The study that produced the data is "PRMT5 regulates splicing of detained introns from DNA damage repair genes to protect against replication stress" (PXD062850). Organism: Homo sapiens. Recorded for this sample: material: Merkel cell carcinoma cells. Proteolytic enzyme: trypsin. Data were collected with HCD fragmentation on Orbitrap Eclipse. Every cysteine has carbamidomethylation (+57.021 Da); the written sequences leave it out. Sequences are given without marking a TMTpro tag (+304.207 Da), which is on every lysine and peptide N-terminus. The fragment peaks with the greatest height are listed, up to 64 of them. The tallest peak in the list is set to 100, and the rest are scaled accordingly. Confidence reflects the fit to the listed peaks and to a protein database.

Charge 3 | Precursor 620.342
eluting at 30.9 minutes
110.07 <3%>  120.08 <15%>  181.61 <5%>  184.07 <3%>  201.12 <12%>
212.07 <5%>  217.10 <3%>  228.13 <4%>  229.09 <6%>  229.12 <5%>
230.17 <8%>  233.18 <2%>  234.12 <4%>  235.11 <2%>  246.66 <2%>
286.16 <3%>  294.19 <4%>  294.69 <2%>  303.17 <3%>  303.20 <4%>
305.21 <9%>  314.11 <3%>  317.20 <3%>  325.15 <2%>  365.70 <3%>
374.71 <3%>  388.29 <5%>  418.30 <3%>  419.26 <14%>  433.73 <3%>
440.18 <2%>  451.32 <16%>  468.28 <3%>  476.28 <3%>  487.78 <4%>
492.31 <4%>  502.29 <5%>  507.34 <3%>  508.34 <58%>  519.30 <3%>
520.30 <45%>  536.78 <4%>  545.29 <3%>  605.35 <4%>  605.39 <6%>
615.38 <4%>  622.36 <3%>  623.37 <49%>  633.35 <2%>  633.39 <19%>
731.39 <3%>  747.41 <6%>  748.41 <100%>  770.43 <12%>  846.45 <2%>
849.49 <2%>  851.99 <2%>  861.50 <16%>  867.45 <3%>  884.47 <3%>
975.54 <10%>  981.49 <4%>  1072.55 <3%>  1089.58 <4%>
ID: NTIDINNFDGK (confidence 0.99)
Modifications: only the fixed ones; Chemical formula: C69[13C]14H133N17[15N]4O26; Calculated mass: 1858.0082 Da; Matched intensity: 78%; Backbone bonds with an ion: 10 of 10; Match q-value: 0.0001; From protein: TATA-binding protein-associated factor 172 (BTAF1, O14981); Residues: 1059-1069; Species: Homo sapiens; Measured neutral mass: 1858.004 Da; Stretches of unproven order: none
Fragment assignments:
y1 451.32
y2 508.34
y3 623.37
y4 770.43
y5 884.47
b1 419.26
b2 520.30
b3 633.39
b4 748.41
b5 861.50
b6 975.54
b7 1089.58
y3-18 605.35
y5-17 867.45
y6-17 981.49
b2-18 502.29
b3-18 615.38
b4-17 731.39
b7-17 1072.55
a2 492.31
a3 605.39
internal-ID-28 201.12
internal-IN 228.13
internal-NN 229.09
internal-ID 229.12
immonium F 120.08
tag ion 305.21